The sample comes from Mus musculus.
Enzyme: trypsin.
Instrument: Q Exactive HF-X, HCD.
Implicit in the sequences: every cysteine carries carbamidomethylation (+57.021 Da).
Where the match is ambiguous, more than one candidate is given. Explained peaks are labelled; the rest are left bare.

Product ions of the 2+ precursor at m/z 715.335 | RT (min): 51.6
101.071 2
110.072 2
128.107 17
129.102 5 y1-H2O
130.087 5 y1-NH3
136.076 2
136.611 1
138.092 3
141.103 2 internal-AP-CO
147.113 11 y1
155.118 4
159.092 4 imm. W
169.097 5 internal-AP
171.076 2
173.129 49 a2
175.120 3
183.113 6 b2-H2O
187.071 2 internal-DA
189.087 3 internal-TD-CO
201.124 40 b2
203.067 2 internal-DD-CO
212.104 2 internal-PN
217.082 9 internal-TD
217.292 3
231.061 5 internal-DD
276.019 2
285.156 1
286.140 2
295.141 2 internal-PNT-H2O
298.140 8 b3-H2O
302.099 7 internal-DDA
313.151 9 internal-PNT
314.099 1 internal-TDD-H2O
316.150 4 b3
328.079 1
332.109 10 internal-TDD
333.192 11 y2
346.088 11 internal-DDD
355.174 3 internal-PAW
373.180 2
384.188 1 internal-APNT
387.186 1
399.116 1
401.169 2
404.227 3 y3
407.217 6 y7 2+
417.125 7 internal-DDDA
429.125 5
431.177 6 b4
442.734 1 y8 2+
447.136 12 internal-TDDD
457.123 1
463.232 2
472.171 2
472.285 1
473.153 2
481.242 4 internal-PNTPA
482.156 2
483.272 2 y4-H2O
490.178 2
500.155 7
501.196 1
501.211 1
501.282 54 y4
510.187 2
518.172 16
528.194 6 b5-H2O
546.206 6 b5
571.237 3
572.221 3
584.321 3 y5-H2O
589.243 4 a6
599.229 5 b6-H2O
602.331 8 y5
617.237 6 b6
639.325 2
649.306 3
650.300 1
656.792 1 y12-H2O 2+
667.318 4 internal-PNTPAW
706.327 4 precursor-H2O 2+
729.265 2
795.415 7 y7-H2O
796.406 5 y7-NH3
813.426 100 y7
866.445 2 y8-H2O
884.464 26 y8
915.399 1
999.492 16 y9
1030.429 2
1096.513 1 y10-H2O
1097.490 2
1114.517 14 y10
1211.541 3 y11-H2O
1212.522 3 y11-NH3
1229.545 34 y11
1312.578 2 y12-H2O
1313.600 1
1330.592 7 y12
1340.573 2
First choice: VTDDDAPNTPAWK [firm, 99%]
Elemental formula: C62H92N16O23
Monoisotopic mass: 1428.6521 Da
Explained intensity: 83%
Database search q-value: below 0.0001
Species: Mus musculus
Precursor neutral mass: 1428.655 Da
Order taken from the database: P7-N8